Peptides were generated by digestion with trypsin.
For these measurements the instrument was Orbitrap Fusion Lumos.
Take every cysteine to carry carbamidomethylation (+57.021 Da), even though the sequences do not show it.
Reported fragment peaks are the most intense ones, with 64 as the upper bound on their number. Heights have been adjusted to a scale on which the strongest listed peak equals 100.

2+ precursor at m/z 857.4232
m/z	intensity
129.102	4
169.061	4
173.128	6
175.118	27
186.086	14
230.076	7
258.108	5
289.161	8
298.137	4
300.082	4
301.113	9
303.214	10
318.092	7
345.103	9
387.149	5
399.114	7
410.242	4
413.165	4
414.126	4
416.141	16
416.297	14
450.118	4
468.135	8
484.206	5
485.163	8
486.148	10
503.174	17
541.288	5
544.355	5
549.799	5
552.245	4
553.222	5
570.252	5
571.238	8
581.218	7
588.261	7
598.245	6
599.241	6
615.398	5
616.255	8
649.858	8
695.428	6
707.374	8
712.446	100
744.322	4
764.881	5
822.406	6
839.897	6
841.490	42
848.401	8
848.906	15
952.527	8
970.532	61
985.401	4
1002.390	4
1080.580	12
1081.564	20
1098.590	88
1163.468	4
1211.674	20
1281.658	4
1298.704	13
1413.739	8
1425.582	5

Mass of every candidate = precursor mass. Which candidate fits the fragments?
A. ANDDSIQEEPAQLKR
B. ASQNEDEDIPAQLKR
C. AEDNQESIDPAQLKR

(A)

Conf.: near certain, 99%
Explained peaks:
169.061 → b2-NH3+
175.118 → y1+
186.086 → b2+
230.076 → int ND
258.108 → int QE
298.137 → int EPA
300.082 → int DDS-H2O
301.113 → b3+
303.214 → y2+
318.092 → int DDS
345.103 → int NDD
387.149 → int QEE
399.114 → b4-NH3+
410.242 → int PAQL
416.141 → b4+
416.297 → y3+
484.206 → int QEEP
485.163 → b5-H2O+
486.148 → b5-NH3+
503.174 → b5+
541.288 → y9-NH3++
544.355 → y4+
549.799 → y9++
588.261 → a6+
598.245 → b6-H2O+
599.241 → b6-NH3+
615.398 → y5+
616.255 → b6+
649.858 → y11++
695.428 → y6-NH3+
707.374 → y12++
712.446 → y6+
744.322 → b7+
764.881 → y13++
841.490 → y7+
848.906 → parent-NH3++
952.527 → y8-H2O+
970.532 → y8+
1002.390 → b9+
1080.580 → y9-H2O+
1081.564 → y9-NH3+
1098.590 → y9+
1211.674 → y10+
1281.658 → y11-NH3+
1298.704 → y11+
1413.739 → y12+